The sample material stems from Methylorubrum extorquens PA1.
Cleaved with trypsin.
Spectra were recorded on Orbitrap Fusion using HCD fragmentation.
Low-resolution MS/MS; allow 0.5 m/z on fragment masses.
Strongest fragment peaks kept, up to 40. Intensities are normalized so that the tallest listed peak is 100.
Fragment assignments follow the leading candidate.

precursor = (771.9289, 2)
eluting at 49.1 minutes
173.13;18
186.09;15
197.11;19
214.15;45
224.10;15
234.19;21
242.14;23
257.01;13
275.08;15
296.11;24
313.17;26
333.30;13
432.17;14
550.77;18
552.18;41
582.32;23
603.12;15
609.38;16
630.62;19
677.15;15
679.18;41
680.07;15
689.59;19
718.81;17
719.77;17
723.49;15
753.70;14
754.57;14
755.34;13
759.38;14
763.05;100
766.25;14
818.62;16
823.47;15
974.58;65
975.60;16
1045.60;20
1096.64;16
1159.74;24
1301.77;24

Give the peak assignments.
[(214.15, "a2"), (224.10, "b2-H2O"), (234.19, "y2"), (242.14, "b2"), (296.11, "b3-NH3"), (313.17, "b3"), (333.30, "y3"), (432.17, "y4"), (552.18, "b6-NH3"), (609.38, "b7-NH3"), (689.59, "y7"), (763.05, "parent-H2O^2+"), (818.62, "y8"), (974.58, "y10"), (975.60, "y10 M+1"), (1045.60, "y11"), (1159.74, "y12"), (1301.77, "y14")]

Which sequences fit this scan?
QIAANAGVEGSIVVSK
Estimated confidence: 0.99
Other contenders: none

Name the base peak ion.
You are looking at parent-H2O^2+ at m/z 763.05, which corresponds to the whole peptide after loss of water.